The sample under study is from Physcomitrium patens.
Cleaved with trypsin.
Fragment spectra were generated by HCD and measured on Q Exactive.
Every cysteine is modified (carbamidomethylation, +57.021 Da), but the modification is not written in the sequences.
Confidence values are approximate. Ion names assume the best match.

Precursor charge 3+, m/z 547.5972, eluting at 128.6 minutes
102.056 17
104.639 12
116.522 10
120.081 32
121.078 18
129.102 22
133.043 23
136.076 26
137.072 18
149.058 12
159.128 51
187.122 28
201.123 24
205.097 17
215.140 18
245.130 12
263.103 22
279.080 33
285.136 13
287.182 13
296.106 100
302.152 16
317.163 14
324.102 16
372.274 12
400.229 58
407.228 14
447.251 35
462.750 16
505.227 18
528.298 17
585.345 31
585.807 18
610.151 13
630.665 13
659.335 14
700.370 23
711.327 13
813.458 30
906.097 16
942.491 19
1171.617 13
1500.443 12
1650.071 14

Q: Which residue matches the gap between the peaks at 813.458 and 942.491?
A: Between the peaks lies a gap of 129.033, matching glutamate (E), for which the residue mass is 129.043.

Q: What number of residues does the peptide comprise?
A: Peptide length = 14 residues.

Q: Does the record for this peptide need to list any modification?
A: No, none.

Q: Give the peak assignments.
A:
ion	m/z
immonium E	102.056
immonium F	120.081
a(1)	133.043
immonium Y	136.076
int. FD	263.103
a(2)	296.106
b(2)	324.102
y(4)	400.229
y(8)++	407.228
y(9)-H2O++	462.750
int. FDIE	505.227
y(10)++	528.298
y(6)	585.345
y(11)++	585.807
y(12)++	659.335
y(7)	700.370
y(8)	813.458
y(9)	942.491

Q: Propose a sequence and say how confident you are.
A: CYFDIEIDGKPAGR - very strong

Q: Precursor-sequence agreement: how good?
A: Since the calculated m/z is 547.5961, the error works out to +2.0 ppm.